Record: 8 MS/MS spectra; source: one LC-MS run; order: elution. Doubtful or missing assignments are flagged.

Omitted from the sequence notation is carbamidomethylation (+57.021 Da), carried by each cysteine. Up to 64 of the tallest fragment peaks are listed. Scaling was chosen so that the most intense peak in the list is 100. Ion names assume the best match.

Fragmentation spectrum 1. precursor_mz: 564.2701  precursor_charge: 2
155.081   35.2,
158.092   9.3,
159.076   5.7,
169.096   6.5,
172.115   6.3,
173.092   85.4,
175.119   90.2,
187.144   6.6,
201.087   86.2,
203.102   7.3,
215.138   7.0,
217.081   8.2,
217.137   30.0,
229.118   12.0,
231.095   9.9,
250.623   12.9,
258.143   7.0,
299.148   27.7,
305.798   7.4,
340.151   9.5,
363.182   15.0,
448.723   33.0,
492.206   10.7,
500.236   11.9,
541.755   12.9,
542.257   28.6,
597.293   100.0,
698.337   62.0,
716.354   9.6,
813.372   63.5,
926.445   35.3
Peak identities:
y1 +R 175.119
y3 +GM 363.182
y4 +H 500.236
y5 +P 597.293
y5++ 299.148
y6 +T 698.337
y7 +D 813.372
y8 +I 926.445
b2 +AE 201.087
y1-NH3 158.092
a2 173.092
DT internal 217.081
ID internal 229.118
Interpretation: AEIDTPHGMR via the M+1 peak [firm]
Mods: none | Bonds covered: 7 of 9 | Observed mass: 1126.526 Da (M+1 peak)

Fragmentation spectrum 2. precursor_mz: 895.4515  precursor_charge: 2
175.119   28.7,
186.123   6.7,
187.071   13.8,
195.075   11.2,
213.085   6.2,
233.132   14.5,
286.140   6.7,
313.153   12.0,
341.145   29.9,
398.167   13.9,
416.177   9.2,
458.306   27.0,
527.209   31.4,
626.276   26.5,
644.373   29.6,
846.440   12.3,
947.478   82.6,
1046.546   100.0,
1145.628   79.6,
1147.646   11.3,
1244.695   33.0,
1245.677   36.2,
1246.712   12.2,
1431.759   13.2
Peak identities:
y1 +R 175.119
y4 +LVA 458.306
y6 +AD 644.373
y9 +TSD 947.478
y10 +V 1046.546
b5 416.177
b2-H2O 213.085
b4-H2O 341.145
b5-H2O 398.167
b6-H2O 527.209
b7-H2O 626.276
GE internal 187.071
GEV internal 286.140
Interpretation: ETGAGEVVVTSDADLVAR via the M+1 peak [firm]
Mods: none | Bonds covered: 6 of 17 | Observed mass: 1788.888 Da (M+1 peak)

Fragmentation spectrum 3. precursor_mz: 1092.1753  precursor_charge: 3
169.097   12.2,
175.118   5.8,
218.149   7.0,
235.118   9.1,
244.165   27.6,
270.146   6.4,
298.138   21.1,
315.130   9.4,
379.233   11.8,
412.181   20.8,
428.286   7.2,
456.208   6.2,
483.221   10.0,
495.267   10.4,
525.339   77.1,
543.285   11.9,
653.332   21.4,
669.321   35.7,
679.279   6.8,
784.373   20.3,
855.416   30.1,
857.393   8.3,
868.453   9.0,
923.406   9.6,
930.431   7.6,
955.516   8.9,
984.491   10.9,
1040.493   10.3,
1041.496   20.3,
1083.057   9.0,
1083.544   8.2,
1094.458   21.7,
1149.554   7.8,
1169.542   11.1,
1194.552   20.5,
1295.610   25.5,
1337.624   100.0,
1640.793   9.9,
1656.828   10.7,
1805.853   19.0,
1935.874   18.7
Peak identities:
y2 +PK 244.165
y5 +GGH 495.267
y7 +AS 653.332
y8 +M 784.373
y9 +A 855.416
y11 +NA 1040.493
y12 +E 1169.542
y14 +PA 1337.624
y14++ 669.321
b18 1935.874
b3-NH3 298.138
PA internal 169.097
HP internal 235.118
AEN internal 315.130
PAEN internal 412.181
PAENA internal 483.221
y11 iso1 1041.496
Interpretation: LSNGFNVLHPMGFDAFGMPAENAAMASGGHPK via the M+2 peak [fair]; alternatively LSN[Deamidated]GFNVLHPMGFDAFGMPAENAAMASGGHPK via the M+1 peak [speculative]
Either deamidation, or the instrument picked a heavier isotope.
Observed mass: 3273.504 Da (M+2 peak)

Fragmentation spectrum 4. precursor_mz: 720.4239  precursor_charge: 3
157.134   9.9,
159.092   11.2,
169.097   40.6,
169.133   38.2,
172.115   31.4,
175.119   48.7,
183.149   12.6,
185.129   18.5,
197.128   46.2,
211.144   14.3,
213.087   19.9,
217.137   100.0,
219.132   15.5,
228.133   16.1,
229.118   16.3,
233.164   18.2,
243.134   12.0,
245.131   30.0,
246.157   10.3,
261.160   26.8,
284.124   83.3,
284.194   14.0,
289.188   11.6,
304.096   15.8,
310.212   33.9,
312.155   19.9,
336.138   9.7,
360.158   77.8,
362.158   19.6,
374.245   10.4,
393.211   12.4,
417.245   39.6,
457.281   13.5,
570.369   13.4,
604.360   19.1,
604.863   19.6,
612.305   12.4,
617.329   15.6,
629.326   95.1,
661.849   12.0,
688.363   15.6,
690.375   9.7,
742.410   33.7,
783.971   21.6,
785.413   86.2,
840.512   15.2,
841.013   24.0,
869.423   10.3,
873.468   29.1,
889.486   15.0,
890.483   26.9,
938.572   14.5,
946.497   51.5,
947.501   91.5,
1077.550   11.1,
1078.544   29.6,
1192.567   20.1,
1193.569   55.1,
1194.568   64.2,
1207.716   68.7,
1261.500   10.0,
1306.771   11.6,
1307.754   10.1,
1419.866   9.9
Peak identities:
y3 +AAK 289.188
y11 1207.716
y11++ 604.360
y12 +V 1306.771
y13 +L 1419.866
y14++ +F 783.971
y15++ +L 840.512
y17++ +PV 938.572
b2 +PA 169.097
b3 +D 284.124
y11++ iso1 604.863
y15++ iso1 841.013
Interpretation: PADPVLFLVPQDRPLVIAAK [good]
Mods: none | Mass error: -0.7 ppm | Bonds covered: 8 of 19 | Observed mass: 2158.250 Da

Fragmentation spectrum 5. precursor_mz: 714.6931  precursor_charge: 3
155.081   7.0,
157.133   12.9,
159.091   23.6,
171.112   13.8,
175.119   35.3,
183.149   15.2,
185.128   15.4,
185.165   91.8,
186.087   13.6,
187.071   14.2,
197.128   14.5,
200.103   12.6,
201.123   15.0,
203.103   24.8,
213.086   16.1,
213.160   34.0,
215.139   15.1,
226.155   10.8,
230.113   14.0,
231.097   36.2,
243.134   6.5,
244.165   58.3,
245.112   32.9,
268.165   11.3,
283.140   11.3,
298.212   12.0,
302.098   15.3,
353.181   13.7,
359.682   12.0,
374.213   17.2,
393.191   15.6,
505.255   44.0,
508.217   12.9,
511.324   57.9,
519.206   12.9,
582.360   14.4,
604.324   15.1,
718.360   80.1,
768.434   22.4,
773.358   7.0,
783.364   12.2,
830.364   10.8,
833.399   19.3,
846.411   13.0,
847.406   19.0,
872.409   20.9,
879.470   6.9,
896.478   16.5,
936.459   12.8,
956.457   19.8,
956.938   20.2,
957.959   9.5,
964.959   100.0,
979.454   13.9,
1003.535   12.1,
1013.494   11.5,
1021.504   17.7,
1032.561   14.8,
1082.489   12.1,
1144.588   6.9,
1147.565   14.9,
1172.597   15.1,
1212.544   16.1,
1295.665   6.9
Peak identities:
y1 +R 175.119
y3 +AQ 374.213
y4 +M 505.255
y5 +V 604.324
y6 +N 718.360
y6++ 359.682
y7 +E 847.406
y10 +MSF 1212.544
y14++ 872.409
y15++ +Q 936.459
y16++ +G 964.959
y17++ +L 1021.504
b2 +VL 213.160
y16-NH3++ 956.457
a2 185.165
LG internal 171.112
GQ internal 186.087
AQ internal 200.103
Interpretation: VLGQFIRDMSFENVMAQR via the M+1 peak [firm]
Mods: none | Bonds covered: 11 of 17 | Observed mass: 2141.057 Da (M+1 peak)

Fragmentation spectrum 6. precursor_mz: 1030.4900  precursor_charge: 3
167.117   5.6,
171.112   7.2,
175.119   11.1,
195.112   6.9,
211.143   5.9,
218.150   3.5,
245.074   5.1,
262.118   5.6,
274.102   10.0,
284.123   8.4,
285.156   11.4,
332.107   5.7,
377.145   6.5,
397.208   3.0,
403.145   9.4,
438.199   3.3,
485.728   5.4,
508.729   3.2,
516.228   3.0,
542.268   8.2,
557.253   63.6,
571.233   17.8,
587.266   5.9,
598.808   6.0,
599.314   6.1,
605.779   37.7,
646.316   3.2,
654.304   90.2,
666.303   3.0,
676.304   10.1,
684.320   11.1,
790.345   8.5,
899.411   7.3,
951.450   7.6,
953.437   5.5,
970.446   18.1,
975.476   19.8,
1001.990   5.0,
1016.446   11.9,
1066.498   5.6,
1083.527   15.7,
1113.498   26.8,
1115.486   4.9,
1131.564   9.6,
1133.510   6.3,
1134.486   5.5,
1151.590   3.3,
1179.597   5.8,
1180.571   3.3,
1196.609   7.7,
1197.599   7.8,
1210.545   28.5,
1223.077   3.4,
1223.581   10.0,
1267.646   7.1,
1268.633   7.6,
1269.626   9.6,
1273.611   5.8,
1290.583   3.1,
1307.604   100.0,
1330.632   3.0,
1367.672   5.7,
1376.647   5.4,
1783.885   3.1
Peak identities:
y1 +R 175.119
y6 676.304
y7 +N 790.345
y9 +PE 1016.446
y9++ 508.729
y10 +P 1113.498
y10++ 557.253
y11 +P 1210.545
y11++ 605.779
y12 +P 1307.604
y12++ 654.304
b3 +PAD 284.123
b6 +ATD 571.233
b7 +I 684.320
b9 +TN 899.411
b10 +A 970.446
b11 +L 1083.527
b12 +L 1196.609
b13 +A 1267.646
y12-NH3 1290.583
b5-H2O 438.199
b7-H2O 666.303
b11-NH3 1066.498
b12-NH3 1179.597
PP-CO internal 167.117
PP internal 195.112
LP internal 211.143
DE internal 245.074
TGD internal 274.102
DATD internal 403.145
Interpretation: PADATDITNALLATGDELPPPPENPMSADR [firm]
Mods: none | Mass error: -5.7 ppm | Bonds covered: 15 of 29 | Observed mass: 3088.448 Da

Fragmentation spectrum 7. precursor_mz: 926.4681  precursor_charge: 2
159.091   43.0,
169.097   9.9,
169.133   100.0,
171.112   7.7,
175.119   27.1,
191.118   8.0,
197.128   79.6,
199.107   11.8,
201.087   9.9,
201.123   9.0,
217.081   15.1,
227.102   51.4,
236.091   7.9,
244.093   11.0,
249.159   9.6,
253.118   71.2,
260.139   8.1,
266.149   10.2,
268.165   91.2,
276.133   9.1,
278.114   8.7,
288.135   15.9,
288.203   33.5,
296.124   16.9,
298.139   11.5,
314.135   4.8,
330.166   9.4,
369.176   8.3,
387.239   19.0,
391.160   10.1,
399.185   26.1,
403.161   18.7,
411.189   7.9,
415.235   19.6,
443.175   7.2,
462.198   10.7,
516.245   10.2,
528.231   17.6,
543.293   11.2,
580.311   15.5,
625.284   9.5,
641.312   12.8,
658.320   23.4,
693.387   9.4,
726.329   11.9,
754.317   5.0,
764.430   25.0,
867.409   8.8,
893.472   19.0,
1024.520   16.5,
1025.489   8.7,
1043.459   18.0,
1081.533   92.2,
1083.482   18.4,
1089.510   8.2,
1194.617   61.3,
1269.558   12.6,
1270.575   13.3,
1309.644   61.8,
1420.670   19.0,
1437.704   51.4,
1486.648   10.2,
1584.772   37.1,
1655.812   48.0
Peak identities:
y1 +R 175.119
y2 +L 288.203
y4 +YE 580.311
y5 +I 693.387
y6 +A 764.430
y7 +E 893.472
y8 +M 1024.520
y9 +G 1081.533
y10 +L 1194.617
y11 +D 1309.644
y12 +Q 1437.704
y13 +F 1584.772
y14 +A 1655.812
b2 +PV 197.128
b3 +A 268.165
b4 +F 415.235
b5 +Q 543.293
b6 +D 658.320
y12-NH3 1420.670
a2 169.133
a4 387.239
VA internal 171.112
EA internal 201.087
QD internal 244.093
FQ internal 276.133
FQD internal 391.160
AFQD internal 462.198
Interpretation: PVAFQDLGMEAIYELR [firm]
Mods: none | Mass error: -1.1 ppm | Bonds covered: 13 of 15 | Observed mass: 1850.922 Da

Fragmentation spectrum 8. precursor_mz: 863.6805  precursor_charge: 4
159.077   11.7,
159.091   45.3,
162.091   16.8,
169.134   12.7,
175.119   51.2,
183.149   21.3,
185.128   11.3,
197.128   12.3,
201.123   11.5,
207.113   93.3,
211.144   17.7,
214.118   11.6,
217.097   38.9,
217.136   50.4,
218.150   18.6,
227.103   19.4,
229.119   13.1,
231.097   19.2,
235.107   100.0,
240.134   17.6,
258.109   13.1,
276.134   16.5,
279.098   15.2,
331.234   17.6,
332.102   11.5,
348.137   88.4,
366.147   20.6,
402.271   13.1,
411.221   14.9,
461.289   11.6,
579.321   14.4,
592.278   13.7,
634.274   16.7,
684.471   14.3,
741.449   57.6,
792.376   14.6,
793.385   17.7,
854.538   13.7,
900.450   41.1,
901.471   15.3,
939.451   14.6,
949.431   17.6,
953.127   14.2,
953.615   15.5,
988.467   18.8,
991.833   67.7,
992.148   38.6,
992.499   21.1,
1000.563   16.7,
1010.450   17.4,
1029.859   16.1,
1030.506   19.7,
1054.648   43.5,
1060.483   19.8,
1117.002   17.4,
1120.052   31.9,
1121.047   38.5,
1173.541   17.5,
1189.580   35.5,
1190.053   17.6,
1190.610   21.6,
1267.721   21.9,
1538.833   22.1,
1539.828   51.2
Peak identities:
y2 +AK 218.150
y3 +L 331.234
y4 +A 402.271
y7 +PEI 741.449
y8 +L 854.538
y9 +V 953.615
y10 +T 1054.648
y20++ 1120.052
y24+++ 900.450
b2 +FS 235.107
b3 +M 366.147
y2-NH3 201.123
b2-H2O 217.097
b3-H2O 348.137
a2 207.113
PEIA internal 411.221
PILH internal 461.289
Interpretation: FSMLDGTPILHYMGCSTFSNHTVLPEIALAK via the M+1 peak [good]
Mods: only the fixed ones | Bonds covered: 11 of 30 | Observed mass: 3450.693 Da (M+1 peak)

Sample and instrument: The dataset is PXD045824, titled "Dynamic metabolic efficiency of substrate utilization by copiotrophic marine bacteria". Organisms in this study: Alteromonas macleodii and Ruegeria pomeroyi DSS-3. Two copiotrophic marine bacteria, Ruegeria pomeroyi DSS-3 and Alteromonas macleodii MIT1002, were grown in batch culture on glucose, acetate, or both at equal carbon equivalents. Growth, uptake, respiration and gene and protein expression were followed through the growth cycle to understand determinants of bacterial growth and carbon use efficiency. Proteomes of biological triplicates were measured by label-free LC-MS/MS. Sample details: strain: DSS-3; material: cells; medium: acetate. The peptides result from digestion with trypsin. Measurements were performed with Orbitrap Fusion as the instrument.